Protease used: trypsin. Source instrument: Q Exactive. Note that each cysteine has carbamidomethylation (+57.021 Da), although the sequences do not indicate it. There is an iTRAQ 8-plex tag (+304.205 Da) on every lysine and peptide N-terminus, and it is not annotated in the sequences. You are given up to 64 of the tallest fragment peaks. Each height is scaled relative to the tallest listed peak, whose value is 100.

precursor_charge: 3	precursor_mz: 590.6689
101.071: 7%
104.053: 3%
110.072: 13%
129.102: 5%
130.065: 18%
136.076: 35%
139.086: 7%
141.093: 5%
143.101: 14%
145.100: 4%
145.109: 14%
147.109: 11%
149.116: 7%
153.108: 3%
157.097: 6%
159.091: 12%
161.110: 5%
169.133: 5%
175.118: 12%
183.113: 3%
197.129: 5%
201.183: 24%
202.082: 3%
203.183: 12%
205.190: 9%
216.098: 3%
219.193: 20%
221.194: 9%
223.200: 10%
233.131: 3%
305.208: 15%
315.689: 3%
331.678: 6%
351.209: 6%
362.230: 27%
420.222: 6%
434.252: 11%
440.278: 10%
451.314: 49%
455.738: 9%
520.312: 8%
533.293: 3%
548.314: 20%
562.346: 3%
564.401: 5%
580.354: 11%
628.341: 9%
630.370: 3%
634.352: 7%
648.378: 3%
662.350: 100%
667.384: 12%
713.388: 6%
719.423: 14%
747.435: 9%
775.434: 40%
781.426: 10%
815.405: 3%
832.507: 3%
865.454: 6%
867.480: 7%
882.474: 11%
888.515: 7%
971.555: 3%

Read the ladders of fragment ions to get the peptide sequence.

A precursor at m/z 590.6689 with charge 3+ means a neutral mass of 1768.985 Da.

y series (read from the C-terminus; start 19.018, water plus a proton):
y1 451.314: +432.296 = K(+304.21)
y2 580.354: +129.040 = E
y3 667.384: +87.030 = S
y4 781.426: +114.042 = N
y5 882.474: +101.048 = T
Going from the last y ion to the whole peptide (MH+): 887.52 = an open gap

b series from the N-terminal end, starting value H+ (1.007):
b1 362.230: +361.223 = G with the terminal +304.21
b2 548.314: +186.084 = W
b3 662.350: +114.036 = N
b4 775.434: +113.084 = L/I
b5 888.515: +113.081 = L/I

The peptide assignment is GWNILTNSEK, for which the calculated mass is 1768.993 Da. The ladders do not distinguish L from I.

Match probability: 0.99
Ion assignments: immonium W 159.091, internal NS 202.082, intact tag 305.208, b1 362.230, y1 451.314, a2 520.312, b2 548.314, y2-H2O 562.346, y2 580.354, a3 634.352, b3 662.350, y3 667.384, a4 747.435, b4 775.434, y4 781.426, y5-NH3 865.454, y5 882.474, b5 888.515, b6-H2O 971.555